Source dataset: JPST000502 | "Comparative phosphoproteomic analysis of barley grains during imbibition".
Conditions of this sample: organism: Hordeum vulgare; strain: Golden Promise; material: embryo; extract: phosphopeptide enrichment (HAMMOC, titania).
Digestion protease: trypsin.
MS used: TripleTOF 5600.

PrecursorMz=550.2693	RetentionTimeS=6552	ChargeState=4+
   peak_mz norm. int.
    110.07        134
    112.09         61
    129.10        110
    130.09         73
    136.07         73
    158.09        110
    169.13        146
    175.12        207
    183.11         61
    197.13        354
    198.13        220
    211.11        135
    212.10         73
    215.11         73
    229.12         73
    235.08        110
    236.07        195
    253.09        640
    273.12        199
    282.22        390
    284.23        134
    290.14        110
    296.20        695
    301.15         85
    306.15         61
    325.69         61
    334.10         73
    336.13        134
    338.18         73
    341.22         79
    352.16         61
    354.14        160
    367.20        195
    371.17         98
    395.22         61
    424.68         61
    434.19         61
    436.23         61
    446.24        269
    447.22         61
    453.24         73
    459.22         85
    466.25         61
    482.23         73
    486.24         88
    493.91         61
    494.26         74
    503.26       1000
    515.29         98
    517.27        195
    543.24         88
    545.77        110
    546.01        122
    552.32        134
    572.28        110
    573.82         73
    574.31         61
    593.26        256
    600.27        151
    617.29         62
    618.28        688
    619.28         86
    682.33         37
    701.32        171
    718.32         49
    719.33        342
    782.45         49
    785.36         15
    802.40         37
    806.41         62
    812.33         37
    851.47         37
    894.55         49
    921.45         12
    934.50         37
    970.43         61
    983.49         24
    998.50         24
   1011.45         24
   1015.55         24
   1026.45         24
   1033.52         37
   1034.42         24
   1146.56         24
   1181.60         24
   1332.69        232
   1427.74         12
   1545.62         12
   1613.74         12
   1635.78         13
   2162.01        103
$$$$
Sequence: DHTKPVQQVLADM[Oxidation]TN[Deamidated]GGVDR
Estimated confidence: 90%
PTMs: oxidation on M13 and deamidation on N15; Elemental formula: C90H148N28O34S; Monoisotopic mass: 2197.0433 Da; Intensity explained: 54%; Order not fixed by the main ion series: D1-H2, P5-Q7, Q8-V9, A11-D12, G17-V18
Interpreted peaks: 110.07 [immonium H], 158.09 [y1-NH3+], 169.13 [int. PV-CO], 175.12 [y1+], 197.13 [int. PV], 235.08 [b2-H2O+], 253.09 [b2+], 273.12 [y2-NH3+], 290.14 [y2+], 336.13 [b3-H2O+], 354.14 [b3+], 424.68 [y8-H2O++], 446.24 [y4+], 453.24 [int. PVQQ], 459.22 [b8-NH3++], 482.23 [b4+], 493.91 [b13+++], 503.26 [y5+], 517.27 [b9++], 545.77 [parent-H2O++++], 546.01 [parent-NH3++++], 573.82 [b10++], 600.27 [y6-H2O+], 618.28 [y6+], 701.32 [y7-H2O+], 719.33 [y7+], 806.41 [b7+], 1033.52 [b9+], 1034.42 [y10-H2O+], 1332.69 [b12+]